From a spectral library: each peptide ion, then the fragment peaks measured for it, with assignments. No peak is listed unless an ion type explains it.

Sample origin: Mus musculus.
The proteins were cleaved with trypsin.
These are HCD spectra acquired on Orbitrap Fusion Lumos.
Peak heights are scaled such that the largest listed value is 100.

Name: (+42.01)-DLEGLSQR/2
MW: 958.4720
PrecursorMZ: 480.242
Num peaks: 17
130.050 4 a1
158.091 3 y1-NH3
175.119 15 y1
243.133 65 a2
253.118 5 b2-H2O
271.128 10 b2
303.177 3 y2
373.183 3 y3-NH3
390.209 14 y3
400.170 3 b3
457.192 2 b4
503.294 6 y4
543.289 2 y5-NH3
560.314 64 y5
671.348 9 y6-H2O
689.364 100 y6
802.438 2 y7
Reliability: probable